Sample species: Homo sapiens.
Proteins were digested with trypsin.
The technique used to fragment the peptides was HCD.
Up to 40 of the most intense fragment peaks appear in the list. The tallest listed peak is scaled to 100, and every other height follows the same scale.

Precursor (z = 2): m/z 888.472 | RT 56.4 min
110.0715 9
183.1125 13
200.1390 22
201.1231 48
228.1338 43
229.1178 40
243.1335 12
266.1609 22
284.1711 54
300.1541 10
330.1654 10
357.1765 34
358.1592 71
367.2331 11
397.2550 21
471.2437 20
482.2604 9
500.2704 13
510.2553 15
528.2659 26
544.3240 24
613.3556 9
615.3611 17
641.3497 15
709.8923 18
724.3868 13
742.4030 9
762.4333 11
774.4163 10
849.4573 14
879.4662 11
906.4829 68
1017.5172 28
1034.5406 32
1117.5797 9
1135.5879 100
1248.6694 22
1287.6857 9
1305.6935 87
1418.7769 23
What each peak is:
m/z 284.17: y2
m/z 397.26: y3
m/z 544.32: y4
m/z 615.36: y5
m/z 762.43: y6
m/z 849.46: y7
m/z 906.48: y8
m/z 1034.54: y9
m/z 1135.59: y10
m/z 1248.67: y11
m/z 1305.69: y12
m/z 1418.78: y13
m/z 709.89: y13(2+)
m/z 774.42: y14(2+)
m/z 229.12: b2
m/z 358.16: b3
m/z 471.24: b4
m/z 528.27: b5
m/z 641.35: b6
m/z 742.40: b7
m/z 266.16: y2-H2O
m/z 1017.52: y9-NH3
m/z 1117.58: y10-H2O
m/z 1287.69: y12-H2O
m/z 510.26: b5-H2O
m/z 724.39: b7-H2O
m/z 201.12: a2
m/z 330.17: a3
m/z 500.27: a5
m/z 613.36: a6
m/z 879.47: precursor-H2O(2+)
m/z 243.13: int LE
m/z 300.15: int ELG
m/z 110.07: H immonium
Proposed peptide: N[Deamidated]LELGLTQGSFAFIHK
Match probability: 99%
Calculated monoisotopic mass: 1774.9254 Da | Matched intensity: 87% | Protein match: Protein Z-dependent protease inhibitor (SERPINA10, Q9UK55) | Location: 155-170 | Measured neutral mass: 1774.929 Da